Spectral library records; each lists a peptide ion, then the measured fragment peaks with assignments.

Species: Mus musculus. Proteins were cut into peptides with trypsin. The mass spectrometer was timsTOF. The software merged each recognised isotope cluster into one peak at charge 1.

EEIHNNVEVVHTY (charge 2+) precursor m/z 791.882
110.072,"100.0" "H immonium"
112.051,"13.9"
120.081,"7.8"
129.102,"20.9"
130.086,"3.2"
136.062,"9.9"
136.076,"11.4" "Y immonium"
138.055,"4.0"
143.118,"6.9"
147.113,"10.6"
152.057,"17.2"
166.061,"5.1"
175.120,"13.5"
186.124,"4.7"
197.128,"2.6"
201.124,"9.2"
213.087,"4.5"
215.139,"4.0"
225.183,"2.6"
237.134,"7.4" "int VH"
239.114,"12.7" "int HT"
241.082,"2.6" "b2-H2O"
251.151,"2.6" "int IH"
259.091,"11.9" "b2"
268.166,"8.5"
283.129,"8.7" "y2"
294.156,"22.5"
319.138,"5.9"
346.182,"6.2"
358.173,"2.5"
361.153,"4.1"
402.177,"18.2" "y3-H2O"
420.187,"21.8" "y3"
421.201,"6.6"
456.233,"2.6"
465.229,"6.7"
474.236,"6.5"
498.330,"4.8"
501.241,"2.6" "y4-H2O"
509.237,"6.6" "b4"
556.263,"2.8"
562.257,"10.3"
587.323,"3.8"
606.298,"12.8" "y10++"
606.792,"2.7"
660.387,"3.8"
686.373,"2.6"
692.333,"4.6" "b12-H2O++"
701.343,"2.7" "b12++"
836.389,"5.1" "b7"
839.425,"2.5"
947.428,"2.6" "b8-H2O"
965.430,"11.4" "b8"
1021.511,"12.8"
1046.491,"5.7" "b9-H2O"
1064.503,"12.3" "b9"
1074.528,"7.0" "y9"
1145.559,"3.5" "b10-H2O"
1163.570,"23.6" "b10"
1193.564,"10.8" "y10-H2O"
1211.570,"2.9" "y10"
1475.671,"3.1"
1546.742,"6.4"
1564.741,"28.7"
Confidence: probable

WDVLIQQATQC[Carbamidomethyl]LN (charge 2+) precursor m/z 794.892
110.072,"40.0"
112.051,"18.6"
120.081,"100.0"
129.066,"10.2"
129.103,"40.2"
130.065,"16.7"
132.102,"11.3"
133.043,"23.8" "C(cam) immonium"
133.061,"23.4" "y1"
136.062,"11.5"
136.076,"68.6"
141.102,"10.2"
143.118,"27.9"
147.113,"18.5"
152.057,"31.6"
159.077,"9.8"
159.092,"54.2" "W immonium"
169.133,"13.2"
171.113,"14.3"
173.092,"13.9"
173.129,"22.9"
177.102,"14.8"
183.113,"11.1"
183.149,"14.4"
185.165,"12.2"
187.073,"11.5"
187.107,"25.8"
187.144,"16.5"
197.129,"22.2"
199.181,"16.9"
200.139,"16.0"
201.124,"30.1"
211.144,"11.2"
212.103,"11.0"
213.086,"11.4"
213.160,"15.6"
215.139,"27.7"
216.098,"9.2"
227.176,"19.7"
228.134,"16.9" "y2-H2O"
229.118,"19.3" "y2-NH3"
229.154,"13.1"
230.113,"11.4"
240.134,"13.6"
242.151,"14.0"
243.135,"16.7"
244.165,"10.9"
246.125,"27.6"
249.124,"12.5"
258.144,"17.1"
274.121,"25.0" "a2"
283.143,"22.6"
302.113,"45.8" "b2"
311.138,"11.4"
316.152,"9.2"
328.186,"15.0"
401.182,"48.8" "b3"
406.175,"16.1" "y3"
415.200,"10.5"
430.267,"14.3"
514.269,"25.7" "b4"
627.358,"10.2"
689.329,"21.0"
1588.770,"33.6" "parent"
Confidence: confident

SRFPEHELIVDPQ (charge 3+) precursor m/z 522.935
110.072,"13.9" "H immonium"
115.087,"4.7"
120.081,"16.2" "F immonium"
127.087,"1.6"
129.066,"21.0" "y1-H2O"
129.103,"14.6"
130.050,"11.0" "y1-NH3"
132.102,"7.0"
133.043,"1.6"
136.076,"13.0"
143.118,"5.5"
147.077,"25.8" "y1"
147.113,"5.0"
157.134,"1.4"
158.092,"2.7"
159.092,"2.8"
165.055,"2.1"
169.097,"1.7"
173.092,"3.3"
173.129,"3.0"
175.119,"9.4"
181.061,"3.9"
182.082,"6.5"
185.092,"2.3" "int DP-CO"
185.165,"6.0" "int IV-CO"
186.088,"1.7"
197.129,"1.7"
199.071,"2.0"
199.181,"3.2" "int LI-CO"
201.124,"3.6"
213.087,"3.3" "int DP"
213.160,"3.0" "int IV"
224.103,"2.5"
227.103,"17.2" "y2-NH3"
227.176,"2.7" "int LI"
229.118,"1.7"
243.133,"1.8" "int EL"
244.075,"6.3"
244.129,"38.1" "y2"
247.108,"3.8"
255.146,"4.5"
270.109,"1.9"
272.070,"11.5"
272.172,"25.2"
290.082,"3.4"
343.106,"4.0"
458.134,"14.1"
458.251,"14.3"
571.335,"16.0"
604.825,"2.9" "b10++"
617.303,"9.2" "b5"
639.701,"3.9"
686.363,"11.9"
726.366,"8.0" "a6"
754.363,"28.8" "b6"
757.402,"18.0"
855.411,"10.9" "a7"
883.406,"100.0" "b7"
917.428,"1.8"
968.499,"13.3" "a8"
996.491,"79.6" "b8"
1081.584,"8.5" "a9"
1109.573,"21.5" "b9"
1323.672,"14.1" "b11"
Confidence: confident

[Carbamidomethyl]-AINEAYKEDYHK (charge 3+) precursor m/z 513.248
110.072,"67.4" "H immonium"
119.082,"13.6"
120.081,"24.7"
129.066,"6.8" "b1"
129.102,"100.0" "y1-H2O"
130.087,"31.2" "y1-NH3"
136.076,"62.3" "Y immonium"
141.102,"15.0"
141.139,"11.9"
143.118,"3.9"
147.113,"55.0" "y1"
155.082,"4.4"
156.077,"11.7"
157.134,"8.9"
169.060,"8.5"
169.134,"56.1"
171.076,"4.5"
173.092,"9.2"
173.128,"15.3"
175.119,"12.3"
181.097,"27.1"
183.113,"4.5"
195.075,"6.4"
197.129,"9.2"
199.071,"4.9"
200.139,"6.9" "int IN-CO"
201.123,"4.0"
203.103,"4.2"
207.113,"19.0"
212.102,"4.3"
214.155,"95.3" "a2"
216.097,"15.1" "int NE-CO"
226.081,"5.0" "int NE-H2O"
226.118,"5.5"
228.134,"5.3" "int IN"
230.114,"12.1"
241.082,"4.5"
242.150,"8.1" "b2"
244.093,"36.4" "int NE"
251.150,"9.4"
258.146,"10.5" "int KE"
266.161,"7.3" "y2-H2O"
284.170,"15.2" "y2"
292.166,"6.5" "int YK"
301.130,"3.9" "int YH"
315.130,"27.5" "int NEA"
347.190,"10.0"
447.236,"14.7" "y3"
448.255,"3.8"
547.304,"7.6"
552.314,"13.1"
582.769,"4.9" "y9-H2O++"
617.311,"14.0"
640.285,"7.7" "y10-NH3++"
673.294,"4.0" "y5-H2O"
691.303,"21.1" "y5"
791.434,"13.2"
819.398,"16.8" "y6"
902.427,"19.8"
964.449,"4.0" "y7-H2O"
982.460,"8.0" "y7"
983.451,"8.9"
1053.489,"13.3" "y8"
1296.578,"47.3" "y10"
Confidence: probable